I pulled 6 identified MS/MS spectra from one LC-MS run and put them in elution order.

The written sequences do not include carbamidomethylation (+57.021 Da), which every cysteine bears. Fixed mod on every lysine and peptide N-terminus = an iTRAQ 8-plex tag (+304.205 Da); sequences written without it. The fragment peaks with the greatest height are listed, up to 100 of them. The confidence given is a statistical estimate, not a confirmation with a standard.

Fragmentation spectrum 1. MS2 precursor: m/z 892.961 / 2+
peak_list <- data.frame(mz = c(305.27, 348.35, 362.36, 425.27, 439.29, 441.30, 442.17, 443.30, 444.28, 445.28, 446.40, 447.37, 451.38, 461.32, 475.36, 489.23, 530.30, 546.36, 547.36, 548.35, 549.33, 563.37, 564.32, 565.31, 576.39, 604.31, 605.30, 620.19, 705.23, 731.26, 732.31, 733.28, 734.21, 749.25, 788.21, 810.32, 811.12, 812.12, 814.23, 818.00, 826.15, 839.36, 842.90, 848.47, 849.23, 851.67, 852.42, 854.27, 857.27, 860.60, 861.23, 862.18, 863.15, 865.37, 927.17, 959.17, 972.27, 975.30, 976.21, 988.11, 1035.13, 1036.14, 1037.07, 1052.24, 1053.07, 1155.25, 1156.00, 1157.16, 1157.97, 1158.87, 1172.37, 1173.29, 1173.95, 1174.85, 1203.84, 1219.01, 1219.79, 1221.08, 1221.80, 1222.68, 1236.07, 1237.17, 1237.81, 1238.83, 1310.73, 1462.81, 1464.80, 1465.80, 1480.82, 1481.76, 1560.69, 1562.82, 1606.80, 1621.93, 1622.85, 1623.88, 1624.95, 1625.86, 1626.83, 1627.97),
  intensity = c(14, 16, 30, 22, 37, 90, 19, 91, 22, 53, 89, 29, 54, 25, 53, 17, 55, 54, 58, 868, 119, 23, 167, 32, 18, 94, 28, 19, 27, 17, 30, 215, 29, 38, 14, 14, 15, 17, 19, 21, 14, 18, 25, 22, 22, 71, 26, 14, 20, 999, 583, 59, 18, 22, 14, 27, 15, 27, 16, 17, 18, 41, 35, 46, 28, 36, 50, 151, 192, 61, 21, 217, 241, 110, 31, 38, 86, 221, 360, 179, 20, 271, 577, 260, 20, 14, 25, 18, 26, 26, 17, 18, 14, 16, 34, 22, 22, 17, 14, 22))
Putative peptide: GLEEPEM(diox)DPK
Confidence: probable, 90%
Could also be: -
Elemental formula: C62[13C]14H125N17[15N]2O27S; Calculated monoisotopic mass: 1783.9123 Da; Measured neutral mass: 1783.907 Da
Peak assignments:
- 362.36: b1
- 451.38: y1
- 475.36: b2
- 530.30: y2-H2O
- 548.35: y2
- 549.33: y2 isotope
- 604.31: b3
- 605.30: b3 isotope
- 705.23: a4
- 733.28: b4
- 734.21: b4 isotope
- 1237.81: b8
- 1238.83: b8 isotope

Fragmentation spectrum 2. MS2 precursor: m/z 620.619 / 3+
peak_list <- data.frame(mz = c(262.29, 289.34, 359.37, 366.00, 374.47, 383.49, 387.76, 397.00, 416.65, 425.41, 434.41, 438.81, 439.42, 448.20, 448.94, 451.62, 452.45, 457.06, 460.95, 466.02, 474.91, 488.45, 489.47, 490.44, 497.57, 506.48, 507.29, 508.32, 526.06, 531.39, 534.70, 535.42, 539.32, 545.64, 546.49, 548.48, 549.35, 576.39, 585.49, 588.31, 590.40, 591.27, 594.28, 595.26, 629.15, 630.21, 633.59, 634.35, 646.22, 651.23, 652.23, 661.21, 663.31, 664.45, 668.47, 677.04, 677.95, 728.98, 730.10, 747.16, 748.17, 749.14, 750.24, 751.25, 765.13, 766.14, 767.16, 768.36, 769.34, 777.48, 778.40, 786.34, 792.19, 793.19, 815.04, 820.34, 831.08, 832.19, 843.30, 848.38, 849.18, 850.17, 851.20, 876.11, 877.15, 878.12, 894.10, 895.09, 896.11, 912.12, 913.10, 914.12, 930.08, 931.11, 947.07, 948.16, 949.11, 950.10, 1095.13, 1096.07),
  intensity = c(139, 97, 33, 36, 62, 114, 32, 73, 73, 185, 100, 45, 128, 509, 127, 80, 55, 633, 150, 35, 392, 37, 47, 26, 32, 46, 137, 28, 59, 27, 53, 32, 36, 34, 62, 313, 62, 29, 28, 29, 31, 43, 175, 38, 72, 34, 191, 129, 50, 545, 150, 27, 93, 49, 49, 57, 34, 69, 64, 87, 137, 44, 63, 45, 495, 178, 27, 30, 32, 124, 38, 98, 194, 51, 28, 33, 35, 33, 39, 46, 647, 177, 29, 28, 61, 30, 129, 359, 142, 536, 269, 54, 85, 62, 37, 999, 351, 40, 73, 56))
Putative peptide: EDNEGVFNGSW(diox)GGR
Confidence: probable, 90%
Could also be: -
Elemental formula: C71[13C]7H114N23[15N]O29; Calculated monoisotopic mass: 1858.8389 Da; Measured neutral mass: 1858.835 Da
Peak assignments:
- 383.49: y7++
- 457.06: y8++
- 507.29: y4
- 508.32: y4 isotope
- 548.48: b7++
- 594.28: y5
- 595.26: y5 isotope
- 633.59: b9++
- 651.23: y6
- 652.23: y6 isotope
- 663.31: b3
- 664.45: b3 isotope
- 747.16: y7-H2O
- 748.17: y7-NH3
- 749.14: y7-NH3 isotope
- 765.13: y7
- 766.14: y7 isotope
- 786.34: b11++
- 792.19: b4
- 793.19: b4 isotope
- 849.18: b5
- 850.17: b5 isotope
- 912.12: y8
- 913.10: y8 isotope
- 948.16: b6
- 949.11: b6 isotope

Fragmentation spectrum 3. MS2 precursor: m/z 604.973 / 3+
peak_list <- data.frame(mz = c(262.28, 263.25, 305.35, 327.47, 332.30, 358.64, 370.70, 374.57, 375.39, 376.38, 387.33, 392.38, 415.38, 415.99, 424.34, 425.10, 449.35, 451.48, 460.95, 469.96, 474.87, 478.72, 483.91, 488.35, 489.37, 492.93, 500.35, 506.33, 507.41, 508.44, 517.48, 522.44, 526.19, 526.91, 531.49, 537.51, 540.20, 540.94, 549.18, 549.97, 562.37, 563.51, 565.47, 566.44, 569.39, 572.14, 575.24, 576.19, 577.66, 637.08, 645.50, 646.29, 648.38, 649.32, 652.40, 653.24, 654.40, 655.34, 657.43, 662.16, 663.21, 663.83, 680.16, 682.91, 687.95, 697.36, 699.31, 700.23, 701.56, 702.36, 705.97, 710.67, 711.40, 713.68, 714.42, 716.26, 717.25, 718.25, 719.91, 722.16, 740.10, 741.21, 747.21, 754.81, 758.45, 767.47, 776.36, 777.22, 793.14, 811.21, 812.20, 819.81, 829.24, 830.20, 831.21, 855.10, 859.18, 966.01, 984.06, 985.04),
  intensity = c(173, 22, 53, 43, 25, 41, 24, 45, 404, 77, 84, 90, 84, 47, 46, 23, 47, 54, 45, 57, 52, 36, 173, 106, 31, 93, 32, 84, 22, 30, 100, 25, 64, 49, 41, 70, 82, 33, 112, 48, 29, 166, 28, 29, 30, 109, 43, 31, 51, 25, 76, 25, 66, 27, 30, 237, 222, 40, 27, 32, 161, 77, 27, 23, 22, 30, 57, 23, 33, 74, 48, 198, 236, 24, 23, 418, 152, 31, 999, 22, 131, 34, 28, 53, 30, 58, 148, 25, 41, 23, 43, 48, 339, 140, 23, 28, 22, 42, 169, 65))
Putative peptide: SGGM(ox)SN(deam)ELNNIISR
Confidence: probable, 95%
Could also be: -
Elemental formula: C66[13C]7H125N22[15N]O28S; Calculated monoisotopic mass: 1811.8990 Da; Measured neutral mass: 1811.897 Da
Peak assignments:
- 262.28: y2
- 375.39: y3
- 376.38: y3 isotope
- 392.38: b1
- 415.38: y7++
- 449.35: b2
- 483.91: b7-H2O++
- 488.35: y4
- 489.37: y4 isotope
- 492.93: b7++
- 506.33: b3
- 507.41: b3 isotope
- 540.20: b8-H2O++
- 549.18: b8++
- 653.24: b4
- 663.21: b10++
- 711.40: y13++
- 716.26: y6
- 717.25: y6 isotope
- 719.91: b11++
- 776.36: b12++
- 829.24: y7
- 830.20: y7 isotope

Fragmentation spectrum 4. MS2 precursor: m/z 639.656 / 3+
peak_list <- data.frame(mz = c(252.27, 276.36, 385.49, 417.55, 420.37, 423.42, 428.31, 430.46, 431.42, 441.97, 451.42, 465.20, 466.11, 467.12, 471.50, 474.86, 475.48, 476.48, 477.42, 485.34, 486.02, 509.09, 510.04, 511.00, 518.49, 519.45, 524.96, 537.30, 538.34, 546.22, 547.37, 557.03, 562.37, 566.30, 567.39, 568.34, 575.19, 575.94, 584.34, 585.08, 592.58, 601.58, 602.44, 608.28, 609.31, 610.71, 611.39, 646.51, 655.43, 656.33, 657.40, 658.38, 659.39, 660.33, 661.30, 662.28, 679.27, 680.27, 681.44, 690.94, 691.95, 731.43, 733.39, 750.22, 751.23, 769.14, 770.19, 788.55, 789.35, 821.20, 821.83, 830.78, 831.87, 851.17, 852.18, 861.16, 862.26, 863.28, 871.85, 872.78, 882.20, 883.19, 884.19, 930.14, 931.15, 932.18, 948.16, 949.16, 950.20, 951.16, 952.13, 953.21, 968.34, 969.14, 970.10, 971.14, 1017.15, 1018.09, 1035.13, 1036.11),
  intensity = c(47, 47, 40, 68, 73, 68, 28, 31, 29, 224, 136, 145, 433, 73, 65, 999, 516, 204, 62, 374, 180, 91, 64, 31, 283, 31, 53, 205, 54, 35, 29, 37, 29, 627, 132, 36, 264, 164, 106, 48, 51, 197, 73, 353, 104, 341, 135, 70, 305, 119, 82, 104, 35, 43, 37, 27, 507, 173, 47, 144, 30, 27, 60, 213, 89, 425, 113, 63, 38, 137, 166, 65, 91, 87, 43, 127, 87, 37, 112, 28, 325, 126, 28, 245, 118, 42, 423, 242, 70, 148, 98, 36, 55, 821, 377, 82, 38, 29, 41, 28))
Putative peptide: N(deam)GYELSPTAAANFTR
Confidence: probable, 95%
Could also be: -
Elemental formula: C77[13C]7H129N22[15N]O28; Calculated monoisotopic mass: 1915.9583 Da; Measured neutral mass: 1915.946 Da
Peak assignments:
- 474.86: y9++
- 518.49: y10++
- 537.30: y4
- 538.34: y4 isotope
- 575.19: b8-H2O++ or y11++
- 584.34: b8++
- 608.28: y5
- 609.31: y5 isotope
- 610.71: b9-H2O++
- 655.43: b10++
- 679.27: y6
- 680.27: y6 isotope
- 690.94: b11++
- 750.22: y7
- 769.14: b4
- 770.19: b4 isotope
- 821.20: b13++
- 851.17: y8
- 852.18: y8 isotope
- 871.85: b14++
- 882.20: b5
- 883.19: b5 isotope
- 948.16: y9
- 949.16: y9 isotope
- 969.14: b6
- 970.10: b6 isotope

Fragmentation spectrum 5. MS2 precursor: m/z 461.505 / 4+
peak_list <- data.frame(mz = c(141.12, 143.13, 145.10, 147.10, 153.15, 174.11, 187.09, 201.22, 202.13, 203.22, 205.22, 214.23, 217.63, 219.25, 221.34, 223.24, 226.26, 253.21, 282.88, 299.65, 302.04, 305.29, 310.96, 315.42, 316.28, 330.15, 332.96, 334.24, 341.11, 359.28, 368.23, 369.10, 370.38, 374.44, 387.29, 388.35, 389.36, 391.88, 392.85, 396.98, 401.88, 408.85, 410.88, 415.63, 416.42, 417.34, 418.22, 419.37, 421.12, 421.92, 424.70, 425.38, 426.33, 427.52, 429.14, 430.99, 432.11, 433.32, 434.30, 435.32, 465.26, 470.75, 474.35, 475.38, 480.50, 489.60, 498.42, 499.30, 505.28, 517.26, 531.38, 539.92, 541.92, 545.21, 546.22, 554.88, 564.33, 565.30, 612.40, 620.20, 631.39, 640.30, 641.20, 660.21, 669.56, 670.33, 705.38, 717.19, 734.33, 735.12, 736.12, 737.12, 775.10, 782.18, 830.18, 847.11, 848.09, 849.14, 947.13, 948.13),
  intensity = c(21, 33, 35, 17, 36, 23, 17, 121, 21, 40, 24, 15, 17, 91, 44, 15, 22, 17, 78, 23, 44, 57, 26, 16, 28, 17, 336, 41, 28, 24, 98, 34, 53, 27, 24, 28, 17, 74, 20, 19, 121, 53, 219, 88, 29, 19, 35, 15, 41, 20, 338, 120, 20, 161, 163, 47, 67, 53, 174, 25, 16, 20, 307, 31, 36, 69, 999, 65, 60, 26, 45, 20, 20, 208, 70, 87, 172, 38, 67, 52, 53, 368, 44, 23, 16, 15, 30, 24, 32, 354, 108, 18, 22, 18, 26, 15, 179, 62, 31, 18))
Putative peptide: EADDIVNW(diox)LK
Confidence: probable, 90%
Could also be: -
Elemental formula: C68[13C]14H131N19[15N]2O26; Calculated monoisotopic mass: 1841.9985 Da; Measured neutral mass: 1841.991 Da
Peak assignments:
- 368.23: b4++
- 415.63: b5-H2O++
- 424.70: b5++
- 434.30: b1 or y1-NH3
- 474.35: b6++
- 498.42: y5++
- 505.28: b2
- 554.88: y6++
- 564.33: y2
- 565.30: y2 isotope
- 620.20: b3
- 640.30: b8++
- 705.38: y9++
- 735.12: b4
- 736.12: b4 isotope
- 848.09: b5
- 849.14: b5 isotope

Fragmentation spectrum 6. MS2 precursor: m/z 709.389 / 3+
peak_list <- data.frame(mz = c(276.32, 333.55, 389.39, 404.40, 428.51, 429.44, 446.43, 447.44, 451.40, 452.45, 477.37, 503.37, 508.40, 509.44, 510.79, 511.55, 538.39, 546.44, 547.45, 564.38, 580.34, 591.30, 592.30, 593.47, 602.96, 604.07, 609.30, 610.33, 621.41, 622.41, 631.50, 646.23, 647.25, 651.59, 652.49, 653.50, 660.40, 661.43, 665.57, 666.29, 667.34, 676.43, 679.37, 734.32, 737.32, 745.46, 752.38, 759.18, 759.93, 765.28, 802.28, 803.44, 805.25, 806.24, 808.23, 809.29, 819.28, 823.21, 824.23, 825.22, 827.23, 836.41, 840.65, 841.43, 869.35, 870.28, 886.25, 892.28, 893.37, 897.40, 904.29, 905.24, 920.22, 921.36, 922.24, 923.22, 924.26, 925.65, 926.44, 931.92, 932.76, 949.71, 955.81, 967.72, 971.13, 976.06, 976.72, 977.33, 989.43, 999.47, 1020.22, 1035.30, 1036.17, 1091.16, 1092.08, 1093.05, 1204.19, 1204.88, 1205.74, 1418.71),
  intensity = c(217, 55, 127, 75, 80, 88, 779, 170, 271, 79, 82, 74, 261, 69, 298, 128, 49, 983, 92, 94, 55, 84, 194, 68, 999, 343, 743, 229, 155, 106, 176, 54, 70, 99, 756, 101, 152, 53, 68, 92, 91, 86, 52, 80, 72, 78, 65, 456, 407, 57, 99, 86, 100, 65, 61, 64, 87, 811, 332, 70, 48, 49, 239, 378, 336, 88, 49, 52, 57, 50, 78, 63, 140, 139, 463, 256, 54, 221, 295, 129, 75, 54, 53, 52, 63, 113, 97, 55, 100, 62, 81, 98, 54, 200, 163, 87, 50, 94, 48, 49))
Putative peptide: TADPLW(diox)ALVDVYGLTR
Confidence: probable, 85%
Could also be: -
Elemental formula: C90[13C]7H152N23[15N]O29; Calculated monoisotopic mass: 2125.1362 Da; Measured neutral mass: 2125.145 Da
Peak assignments:
- 276.32: y2
- 389.39: y3
- 446.43: y4
- 447.44: y4 isotope
- 477.37: b2
- 546.44: b7++
- 564.38: a3
- 591.30: y5-H2O
- 592.30: b3
- 593.47: b3 isotope
- 602.96: b8++
- 609.30: y5
- 610.33: y5 isotope
- 652.49: b9++
- 759.18: b11++ or y13-H2O++
- 802.28: b5
- 823.21: y7
- 824.23: y7 isotope
- 841.43: b12++
- 869.35: b13++
- 922.24: y8
- 923.22: y8 isotope
- 926.44: b14++
- 976.72: b15++
- 1418.71: b10

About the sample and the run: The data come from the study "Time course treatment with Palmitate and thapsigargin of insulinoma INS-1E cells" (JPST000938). The sample originates from Rattus rattus. Conditions of this sample: material: INS-1E insulinoma cells; strain: INS-1E. Proteins were digested with trypsin. Setup: LTQ Orbitrap Velos, CID. Expect fragment mass errors of up to 0.5 m/z.